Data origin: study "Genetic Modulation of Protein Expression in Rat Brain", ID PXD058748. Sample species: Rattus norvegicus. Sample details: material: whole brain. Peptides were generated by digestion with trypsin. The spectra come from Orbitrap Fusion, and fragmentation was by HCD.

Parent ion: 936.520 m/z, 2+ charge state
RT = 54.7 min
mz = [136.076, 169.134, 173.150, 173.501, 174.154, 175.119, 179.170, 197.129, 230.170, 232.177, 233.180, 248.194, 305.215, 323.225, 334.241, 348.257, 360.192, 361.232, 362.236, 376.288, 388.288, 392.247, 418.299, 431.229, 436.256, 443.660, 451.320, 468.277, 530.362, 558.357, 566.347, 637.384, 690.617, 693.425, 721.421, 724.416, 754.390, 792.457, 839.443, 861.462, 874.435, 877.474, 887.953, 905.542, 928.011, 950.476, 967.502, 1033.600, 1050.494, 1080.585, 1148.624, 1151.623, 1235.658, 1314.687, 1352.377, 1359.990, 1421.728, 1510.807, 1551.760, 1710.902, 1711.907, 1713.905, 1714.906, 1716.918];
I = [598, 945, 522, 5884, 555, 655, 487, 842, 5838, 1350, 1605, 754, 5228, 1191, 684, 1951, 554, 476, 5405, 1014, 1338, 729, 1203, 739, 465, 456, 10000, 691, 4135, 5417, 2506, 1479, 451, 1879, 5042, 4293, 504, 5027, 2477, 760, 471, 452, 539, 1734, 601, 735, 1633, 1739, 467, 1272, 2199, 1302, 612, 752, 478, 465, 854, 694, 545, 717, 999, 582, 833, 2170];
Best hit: (tmtpro)-GPVYALQDSADK(tmtpro) [secure]
Calculated monoisotopic mass: 1871.0286 Da
Share of listed intensity explained: 65%
Cleavages seen: 10 of 11
From protein: Netrin receptor UNC5B (Unc5b, O08722)
Organism: Rattus norvegicus
Fragment annotation:
m/z 451.320: y(1)
m/z 566.347: y(2)
m/z 637.384: y(3)
m/z 724.416: y(4)
m/z 839.443: y(5)
m/z 967.502: y(6)
m/z 1080.585: y(7)
m/z 1151.623: y(8)
m/z 1314.687: y(9)
m/z 1510.807: y(11)
m/z 362.236: b(1)
m/z 558.357: b(3)
m/z 721.421: b(4)
m/z 792.457: b(5)
m/z 905.542: b(6)
m/z 1033.600: b(7)
m/z 1148.624: b(8)
m/z 1235.658: b(9)
m/z 1421.728: b(11)
m/z 950.476: y(6)-17
m/z 334.241: a(1)
m/z 530.362: a(3)
m/z 693.425: a(4)
m/z 928.011: prec-17^2
m/z 169.134: internal PV-28
m/z 197.129: internal PV
m/z 360.192: internal PVY
m/z 431.229: internal PVYA
m/z 136.076: immonium Y
m/z 305.215: cleaved tag